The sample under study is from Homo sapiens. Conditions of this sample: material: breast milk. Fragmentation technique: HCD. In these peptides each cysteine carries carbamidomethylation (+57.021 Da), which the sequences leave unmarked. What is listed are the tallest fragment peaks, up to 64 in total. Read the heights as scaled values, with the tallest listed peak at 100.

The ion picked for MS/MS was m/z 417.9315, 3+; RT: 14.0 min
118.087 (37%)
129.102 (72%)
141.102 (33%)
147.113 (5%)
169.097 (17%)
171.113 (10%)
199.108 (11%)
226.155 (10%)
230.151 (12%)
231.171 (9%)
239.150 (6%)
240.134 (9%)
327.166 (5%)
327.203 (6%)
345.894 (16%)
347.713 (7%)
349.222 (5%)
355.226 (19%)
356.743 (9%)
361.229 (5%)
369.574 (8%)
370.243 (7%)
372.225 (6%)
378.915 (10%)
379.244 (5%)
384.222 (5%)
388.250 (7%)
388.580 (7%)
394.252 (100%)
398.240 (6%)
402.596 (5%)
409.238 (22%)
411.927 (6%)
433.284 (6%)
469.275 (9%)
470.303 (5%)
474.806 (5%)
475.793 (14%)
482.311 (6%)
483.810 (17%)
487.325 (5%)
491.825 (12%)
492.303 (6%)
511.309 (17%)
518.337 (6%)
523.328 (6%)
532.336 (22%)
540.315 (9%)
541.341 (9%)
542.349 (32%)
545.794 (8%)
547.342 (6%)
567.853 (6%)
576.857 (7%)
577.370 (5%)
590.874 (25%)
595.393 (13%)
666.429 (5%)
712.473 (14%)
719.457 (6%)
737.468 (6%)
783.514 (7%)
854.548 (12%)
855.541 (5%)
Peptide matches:
* APTKAAPKQKIV (99%)
Chemical formula: C57H102N16O15; Calculated monoisotopic mass: 1250.7711 Da; Mass error: +1.3 ppm; Explained intensity: 51%; Protein: Large ribosomal subunit protein eL24 (RPL24, P83731); Taxon: Homo sapiens; Precursor neutral mass: 1250.773 Da
Fragment annotation:
y(1): 118.087
a(2): 141.102
b(2): 169.097
y(2): 231.171
int. AAP: 240.134
int. PTK: 327.203
y(6)^2: 356.743
a(4): 370.243
int. TKAA: 372.225
y(11)^3: 394.252
b(4): 398.240
p-H2O^3: 411.927
b(5): 469.275
y(4)-NH3: 470.303
int. PKQK: 482.311
y(4): 487.325
y(9)^2: 491.825
b(10)^2: 511.309
b(6): 540.315
y(10)^2: 542.349
b(11)^2: 567.853
y(11)^2: 590.874
int. PKQKI: 595.393
y(6): 712.473
y(7): 783.514
y(8): 854.548